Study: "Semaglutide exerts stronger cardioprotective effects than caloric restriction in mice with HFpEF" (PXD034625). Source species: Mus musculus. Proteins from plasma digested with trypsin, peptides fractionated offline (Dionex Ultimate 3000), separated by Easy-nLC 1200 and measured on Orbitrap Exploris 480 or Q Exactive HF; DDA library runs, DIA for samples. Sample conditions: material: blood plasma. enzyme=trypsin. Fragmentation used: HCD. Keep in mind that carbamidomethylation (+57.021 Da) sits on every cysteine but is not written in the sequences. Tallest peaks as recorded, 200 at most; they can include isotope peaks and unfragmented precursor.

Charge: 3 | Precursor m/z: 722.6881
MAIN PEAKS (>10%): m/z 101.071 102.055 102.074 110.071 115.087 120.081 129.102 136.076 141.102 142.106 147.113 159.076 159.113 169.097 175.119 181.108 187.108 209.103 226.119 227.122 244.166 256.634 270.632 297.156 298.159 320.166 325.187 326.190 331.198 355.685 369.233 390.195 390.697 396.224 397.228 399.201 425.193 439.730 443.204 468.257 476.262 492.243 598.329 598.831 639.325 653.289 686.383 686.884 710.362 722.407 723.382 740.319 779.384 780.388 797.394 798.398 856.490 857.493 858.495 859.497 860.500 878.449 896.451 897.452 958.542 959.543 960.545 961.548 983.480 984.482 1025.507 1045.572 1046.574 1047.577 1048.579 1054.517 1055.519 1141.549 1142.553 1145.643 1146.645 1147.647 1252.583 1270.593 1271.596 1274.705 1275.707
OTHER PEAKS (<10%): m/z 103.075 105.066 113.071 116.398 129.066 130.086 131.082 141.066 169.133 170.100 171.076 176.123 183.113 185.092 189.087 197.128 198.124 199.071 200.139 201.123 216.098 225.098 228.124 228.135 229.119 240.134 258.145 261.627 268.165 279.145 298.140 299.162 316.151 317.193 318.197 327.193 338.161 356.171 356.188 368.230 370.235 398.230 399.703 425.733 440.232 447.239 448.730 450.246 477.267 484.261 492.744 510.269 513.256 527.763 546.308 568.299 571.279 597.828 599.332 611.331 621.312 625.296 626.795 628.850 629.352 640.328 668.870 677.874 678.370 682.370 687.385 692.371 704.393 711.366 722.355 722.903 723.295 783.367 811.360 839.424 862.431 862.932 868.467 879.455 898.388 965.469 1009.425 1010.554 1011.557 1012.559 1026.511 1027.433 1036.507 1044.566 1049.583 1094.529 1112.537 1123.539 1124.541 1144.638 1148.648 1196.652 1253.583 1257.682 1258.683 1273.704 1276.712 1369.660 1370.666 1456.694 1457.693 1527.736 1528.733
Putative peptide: HAFSPVASVESAS[+27.9949]GETLHSPK
Probability: 0.50
Alternative assignments: HAFSPVASVESASGET[+27.9949]LHSPK - 0.35
The site of the modification is ambiguous.
Protein's organism: Mus musculus
Precursor neutral mass: 2165.042 Da
Ions assigned under the best match: 102.06: imm E; 110.07: imm H; 120.08: imm F; 129.10: y1-H2O; 130.09: y1-NH3; 131.08: internal AS-CO; 141.07: internal AS-H2O; 147.11: y1; 159.08: internal AS; 159.11: internal SV-CO; 169.10: internal SV-H2O; 169.13: internal PV-CO; 181.11: a2; 185.09: internal SP; 187.11: internal SV; 197.13: internal PV; 201.12: internal VE-CO; 209.10: b2; 225.10: internal HS; 226.12: y4-NH3^2+; 229.12: internal VE; 240.13: internal VAS-H2O; 244.17: y2; 258.15: internal VAS; 261.63: b5-H2O^2+; 268.17: internal PVA; 270.63: b5^2+; 298.14: internal SVE-H2O; 316.15: internal SVE; 320.17: b6^2+; 331.20: y3; 338.16: b3-H2O; 355.69: b7^2+; 356.17: b3; 356.19: b7^2+ iso1; 390.20: b8-H2O^2+; 390.70: b8-H2O^2+ iso1; 399.20: b8^2+; 399.70: b8^2+ iso1; 425.19: b4-H2O; 439.73: b9-H2O^2+; 440.23: b9-H2O^2+ iso1; 443.20: b4; 448.73: b9^2+; 450.25: y4-H2O; 468.26: y4; 492.24: y9^2+; 492.74: y9^2+ iso1; 513.26: b10^2+; 527.76: y10^2+; 571.28: y11^2+; 611.33: a6; 621.31: b6-H2O; 626.80: y12-H2O^2+; 639.33: b6; 640.33: b6 iso1; 682.37: a7; 710.36: b7; 711.37: b7 iso1; 779.38: b8-H2O; 780.39: b8-H2O iso1; 797.39: b8; 798.40: b8 iso1; 862.43: y17^2+; 862.93: y17^2+ iso1; 878.45: b9-H2O; 879.46: b9-H2O iso1; 965.47: y9-H2O; 983.48: y9; 984.48: y9 iso1; 1025.51: b10; 1026.51: b10 iso1; 1036.51: y10-H2O; 1054.52: y10; 1055.52: y10 iso1; 1094.53: b11-H2O; 1112.54: b11; 1123.54: y11-H2O; 1124.54: y11-H2O iso1; 1141.55: y11; 1142.55: y11 iso1; 1252.58: y12-H2O; 1253.58: y12-H2O iso1; 1270.59: y12; 1271.60: y12 iso1; 1369.66: y13; 1370.67: y13 iso1; 1456.69: y14; 1457.69: y14 iso1; 1527.74: y15; 1528.73: y15 iso1